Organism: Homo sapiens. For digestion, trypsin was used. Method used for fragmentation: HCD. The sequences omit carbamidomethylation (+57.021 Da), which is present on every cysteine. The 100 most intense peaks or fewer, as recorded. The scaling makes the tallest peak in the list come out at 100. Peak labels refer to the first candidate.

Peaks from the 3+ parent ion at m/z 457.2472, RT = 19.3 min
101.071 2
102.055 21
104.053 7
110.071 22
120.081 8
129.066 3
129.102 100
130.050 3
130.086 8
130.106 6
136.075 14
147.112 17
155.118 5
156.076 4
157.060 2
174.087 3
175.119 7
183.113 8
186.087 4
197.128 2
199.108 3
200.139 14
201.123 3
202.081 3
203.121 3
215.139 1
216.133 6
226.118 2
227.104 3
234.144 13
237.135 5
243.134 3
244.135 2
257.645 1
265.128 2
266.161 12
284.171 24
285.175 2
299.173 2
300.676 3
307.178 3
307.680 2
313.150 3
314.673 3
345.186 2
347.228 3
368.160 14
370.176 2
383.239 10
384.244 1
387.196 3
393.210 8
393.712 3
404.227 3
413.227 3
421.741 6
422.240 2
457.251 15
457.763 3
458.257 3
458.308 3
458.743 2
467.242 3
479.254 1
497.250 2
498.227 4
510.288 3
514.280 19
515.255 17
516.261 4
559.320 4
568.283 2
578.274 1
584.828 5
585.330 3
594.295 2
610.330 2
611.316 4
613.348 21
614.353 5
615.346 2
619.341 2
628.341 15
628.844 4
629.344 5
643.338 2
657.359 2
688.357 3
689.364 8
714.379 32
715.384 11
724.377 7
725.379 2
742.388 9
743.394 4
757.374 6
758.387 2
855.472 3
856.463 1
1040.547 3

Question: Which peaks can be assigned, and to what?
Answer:
147.112,y1 +K
284.171,y2 +H
383.239,y3 +V
514.280,y4 +M
257.645,y4++
613.348,y5 +V
307.178,y5++
742.388,y6 +E
855.472,y7 +L
1040.547,y9 +GQ
584.828,y10++ +K
202.081,b2 +NS
387.196,b4 +KG
515.255,b5 +Q
628.341,b6 +L
314.673,b6++
757.374,b7 +E
129.102,y1-H2O
130.086,y1-NH3
266.161,y2-H2O
724.377,y6-H2O
619.341,y11-H2O++
313.150,b3-NH3
370.176,b4-NH3
497.250,b5-H2O
498.227,b5-NH3
610.330,b6-H2O
611.316,b6-NH3
174.087,a2
299.173,int GQL
467.242,int VMVH
101.071,imm. Q
102.055,imm. E
104.053,imm. M
110.071,imm. H
130.106,y1-H2O iso1
285.175,y2 iso1
384.244,y3 iso1
516.261,b5 iso1
585.330,y10++ iso1
614.353,y5 iso1
629.344,b6 iso1
725.379,y6-H2O iso1
743.394,y6 iso1

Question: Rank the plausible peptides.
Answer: {"NSKGQLEVMVHK": "99%"}

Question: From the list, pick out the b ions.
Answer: b2, b4, b5, b6 and b7.

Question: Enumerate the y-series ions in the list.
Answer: y1, y2, y3, y4, y5, y6, y7, y9 and y10.

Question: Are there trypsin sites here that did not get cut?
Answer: 1: after K3.

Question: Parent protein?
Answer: Leucine-rich repeat and coiled-coil domain-containing protein 1 (LRRCC1, Q9C099), residues 484 to 495.